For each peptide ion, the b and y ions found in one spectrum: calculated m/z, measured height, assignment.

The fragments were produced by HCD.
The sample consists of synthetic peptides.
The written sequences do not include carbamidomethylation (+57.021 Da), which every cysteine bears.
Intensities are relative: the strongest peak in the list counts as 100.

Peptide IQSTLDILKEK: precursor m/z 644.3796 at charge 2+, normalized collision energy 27
147.113 (4.0) y1
242.150 (49.0) b2
276.155 (5.0) y2
329.182 (7.0) b3
404.250 (9.0) y3
430.230 (2.0) b4
517.334 (7.0) y4
523.808 (6.0) y9^2+
587.838 (24.0) y10^2+
630.419 (10.0) y5
658.341 (3.0) b6
745.445 (12.0) y6
771.425 (2.0) b7
858.529 (10.0) y7
884.509 (1.0) b8
959.577 (14.0) y8
1046.609 (100.0) y9
1141.646 (2.0) b10
1174.668 (4.0) y10

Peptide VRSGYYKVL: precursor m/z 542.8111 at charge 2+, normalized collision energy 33
132.102 (3.0) y1
231.170 (17.0) y2
256.177 (3.0) b2
359.265 (3.0) y3
400.230 (2.0) b4
427.730 (5.0) b7^2+
477.264 (74.0) b8^2+
563.294 (29.0) b5
726.357 (100.0) b6
854.452 (71.0) b7
953.520 (1.0) b8

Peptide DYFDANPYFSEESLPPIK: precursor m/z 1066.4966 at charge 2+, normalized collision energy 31
147.113 (5.0) y1
260.197 (4.0) y2
279.098 (23.0) b2
357.250 (9.0) y3
426.166 (8.0) b3
454.302 (100.0) y4
541.193 (9.0) b4
567.386 (4.0) y5
612.230 (8.0) b5
654.419 (5.0) y6
703.864 (2.0) y12^2+
726.273 (3.0) b6
783.461 (4.0) y7
912.504 (4.0) y8
999.536 (12.0) y9
1146.604 (11.0) y10
1309.667 (4.0) y11
1406.720 (41.0) y12
1520.763 (6.0) y13
1706.827 (1.0) y15

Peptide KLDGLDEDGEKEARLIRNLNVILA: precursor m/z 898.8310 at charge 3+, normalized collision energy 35
203.139 (22.0) y2
242.186 (24.0) b2
357.213 (38.0) b3
414.235 (4.0) b4
527.319 (10.0) b5
642.346 (12.0) b6
647.919 (2.0) y11^2+
683.438 (34.0) y12^2+
747.959 (4.0) y13^2+
771.388 (2.0) b7
812.007 (26.0) y14^2+
886.415 (8.0) b8
905.039 (100.0) y16^2+
962.552 (20.0) y17^2+
970.016 (2.0) b17^2+
1025.647 (2.0) y9
1027.074 (42.0) y18^2+
1084.587 (40.0) y19^2+
1138.731 (4.0) y10
1140.601 (2.0) b20^2+
1141.129 (12.0) y20^2+
1169.640 (68.0) y21^2+
1190.135 (2.0) b21^2+
1227.153 (70.0) y22^2+
1246.677 (4.0) b22^2+
1283.695 (32.0) y23^2+

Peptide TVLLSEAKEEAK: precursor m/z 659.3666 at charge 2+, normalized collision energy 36
147.113 (10.0) y1
201.123 (100.0) b2
218.150 (14.0) y2
314.207 (36.0) b3
347.193 (4.0) y3
427.292 (1.0) b4
446.225 (9.0) y8^2+
476.235 (14.0) y4
502.767 (7.0) y9^2+
559.309 (10.0) y10^2+
604.330 (11.0) y5
675.367 (20.0) y6
804.410 (14.0) y7
891.442 (59.0) y8
1004.526 (38.0) y9
1100.583 (2.0) b10
1117.610 (27.0) y10

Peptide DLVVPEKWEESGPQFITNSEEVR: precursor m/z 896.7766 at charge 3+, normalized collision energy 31
175.119 (15.0) y1
229.118 (100.0) b2
274.187 (12.0) y2
328.187 (93.0) b3
403.230 (8.0) y3
427.255 (13.0) b4
532.273 (4.0) y4
619.305 (12.0) y5
660.333 (8.0) y11^2+
733.348 (20.0) y6
834.395 (85.0) y7
947.479 (47.0) y8
967.525 (4.0) b8
1018.490 (3.0) y17^2+
1094.548 (38.0) y9
1096.567 (7.0) b9
1131.537 (27.0) y19^2+
1181.072 (7.0) y20^2+
1222.606 (7.0) y10
1319.659 (12.0) y11
1369.663 (4.0) b12
1376.680 (11.0) y12
1463.713 (9.0) y13

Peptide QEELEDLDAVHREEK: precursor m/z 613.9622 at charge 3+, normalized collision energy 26
147.113 (4.0) y1
258.108 (8.0) b2
276.155 (7.0) y2
349.683 (4.0) y5^2+
387.151 (3.0) b3
399.217 (2.0) y6^2+
434.735 (14.0) y7^2+
492.249 (9.0) y8^2+
548.791 (24.0) y9^2+
561.299 (4.0) y4
606.304 (73.0) y10^2+
670.826 (100.0) y11^2+
698.358 (10.0) y5
718.344 (2.0) b12^2+
727.368 (51.0) y12^2+
791.889 (46.0) y13^2+
797.426 (4.0) y6
847.387 (5.0) b14^2+
856.410 (10.0) y14^2+
868.464 (4.0) y7
972.416 (1.0) b8
983.490 (3.0) y8

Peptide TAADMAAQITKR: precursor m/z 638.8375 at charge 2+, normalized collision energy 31
173.092 (84.0) b2
175.119 (32.0) y1
244.129 (22.0) b3
303.214 (8.0) y2
358.724 (3.0) y6^2+
359.156 (46.0) b4
394.243 (9.0) y7^2+
404.262 (24.0) y3
459.763 (29.0) y8^2+
490.197 (9.0) b5
517.277 (25.0) y9^2+
517.346 (23.0) y4
552.795 (90.0) y10^2+
561.234 (10.0) b6
588.314 (31.0) y11^2+
632.271 (5.0) b7
645.404 (40.0) y5
716.441 (87.0) y6
760.329 (2.0) b8
787.478 (100.0) y7
918.519 (46.0) y8
1033.546 (49.0) y9
1104.583 (55.0) y10

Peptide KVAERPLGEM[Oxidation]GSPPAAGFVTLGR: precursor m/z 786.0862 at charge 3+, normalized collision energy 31
175.119 (1.0) y1
228.171 (3.0) b2
446.272 (4.0) y4
494.782 (11.0) y10^2+
543.309 (100.0) y11^2+
545.341 (3.0) y5
564.298 (3.0) b10^2+
584.352 (3.0) b5
592.808 (3.0) b11^2+
636.324 (16.0) b12^2+
684.851 (5.0) b13^2+
692.409 (3.0) y6
733.377 (2.0) b14^2+
749.430 (13.0) y7
753.375 (1.0) y15^2+
768.896 (3.0) b15^2+
794.488 (1.0) b7
804.414 (1.0) b16^2+
820.468 (14.0) y8
851.510 (1.0) b8
891.505 (8.0) y9
965.004 (2.0) y19^2+
980.552 (3.0) b9
988.557 (37.0) y10
1029.526 (2.0) y20^2+
1065.044 (14.0) y21^2+
1085.610 (40.0) y11
1114.578 (8.0) y22^2+
1172.642 (2.0) y12
1184.609 (1.0) b11
1229.664 (2.0) y13
1271.641 (16.0) b12

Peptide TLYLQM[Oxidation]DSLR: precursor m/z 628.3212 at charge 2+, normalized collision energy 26
175.119 (15.0) y1
215.139 (65.0) b2
375.235 (8.0) y3
378.202 (48.0) b3
383.182 (11.0) y6^2+
439.724 (10.0) y7^2+
490.262 (9.0) y4
491.286 (9.0) b4
521.255 (100.0) y8^2+
577.797 (7.0) y9^2+
637.297 (24.0) y5
765.356 (71.0) y6
878.440 (66.0) y7
1041.503 (98.0) y8